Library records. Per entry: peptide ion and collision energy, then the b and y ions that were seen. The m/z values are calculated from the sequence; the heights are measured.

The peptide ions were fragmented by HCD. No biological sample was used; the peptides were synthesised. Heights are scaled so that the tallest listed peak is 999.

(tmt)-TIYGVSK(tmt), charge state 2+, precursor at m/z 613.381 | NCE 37
  [895.545, 390] [y6]
  [850.487, 110] [b6]
  [782.461, 799] [y5]
  [763.455, 280] [b5]
  [664.387, 370] [b4]
  [619.398, 839] [y4]
  [607.365, 470] [b3]
  [562.376, 210] [y3]
  [463.308, 500] [y2]
  [444.302, 769] [b2]
  [376.276, 629] [y1]
  [331.218, 999] [b1]

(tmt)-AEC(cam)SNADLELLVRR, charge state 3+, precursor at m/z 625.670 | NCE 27
  [977.420, 250] [b7]
  [850.946, 250] [b13(2+)]
  [449.795, 999] [y7(2+)]
  [328.732, 250] [y5(2+)]
  [175.119, 375] [y1]

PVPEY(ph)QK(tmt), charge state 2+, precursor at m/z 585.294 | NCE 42
  [973.459, 310] [y5]
  [876.407, 270] [y4]
  [747.364, 739] [y3]
  [504.334, 509] [y2]
  [487.233, 699] [y5(2+)]
  [376.276, 999] [y1]
  [197.128, 210] [b2]

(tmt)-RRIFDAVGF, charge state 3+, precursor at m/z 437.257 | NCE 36
  [988.589, 10] [b6]
  [917.552, 10] [b5]
  [572.843, 30] [b8(2+)]
  [544.332, 40] [b7(2+)]
  [494.798, 190] [b6(2+)]
  [459.280, 999] [b5(2+)]
  [401.766, 40] [b4(2+)]
  [271.690, 20] [b2(2+)]
  [223.108, 120] [y2]
  [166.086, 320] [y1]

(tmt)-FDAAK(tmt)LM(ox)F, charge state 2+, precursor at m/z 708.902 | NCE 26
  [1040.565, 200] [y7]
  [925.538, 400] [y6]
  [626.362, 599] [b7(2+)]
  [552.845, 599] [b6(2+)]
  [496.302, 200] [b5(2+)]
  [492.266, 999] [b2]
  [377.239, 200] [b1]

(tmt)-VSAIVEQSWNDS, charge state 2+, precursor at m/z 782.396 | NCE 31
  [1229.673, 50] [b9]
  [1043.593, 649] [b8]
  [956.561, 679] [b7]
  [828.503, 709] [b6]
  [736.290, 10] [y6]
  [699.460, 999] [b5]
  [608.231, 40] [y5]
  [600.392, 849] [b4]
  [521.199, 60] [y4]
  [487.308, 250] [b3]
  [416.271, 50] [b2]
  [335.120, 160] [y3]
  [329.239, 100] [b1]
  [221.077, 50] [y2]

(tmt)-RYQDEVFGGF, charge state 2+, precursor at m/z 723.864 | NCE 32
  [1281.642, 70] [b9]
  [1224.621, 100] [b8]
  [1167.600, 160] [b7]
  [1020.531, 340] [b6]
  [921.463, 410] [b5]
  [792.420, 290] [b4]
  [677.393, 50] [b3]
  [655.309, 10] [y6]
  [641.325, 480] [b9(2+)]
  [612.814, 569] [b8(2+)]
  [584.303, 599] [b7(2+)]
  [549.335, 20] [b2]
  [526.266, 20] [y5]
  [510.769, 619] [b6(2+)]
  [461.235, 999] [b5(2+)]
  [427.198, 150] [y4]
  [386.271, 70] [b1]
  [280.129, 160] [y3]
  [223.108, 300] [y2]
  [166.086, 420] [y1]

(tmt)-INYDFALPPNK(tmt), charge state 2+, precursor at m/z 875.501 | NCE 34
  [1407.747, 20] [y10]
  [1293.704, 10] [y9]
  [1163.630, 10] [b8]
  [1130.641, 20] [y8]
  [1066.577, 340] [b7]
  [1015.614, 70] [y7]
  [953.493, 310] [b6]
  [882.456, 110] [b5]
  [868.545, 40] [y6]
  [797.508, 80] [y5]
  [735.387, 230] [b4]
  [684.424, 999] [y4]
  [620.361, 40] [b3]
  [587.371, 120] [y3]
  [490.319, 30] [y2]
  [457.297, 90] [b2]
  [376.276, 130] [y1]
  [343.254, 140] [b1]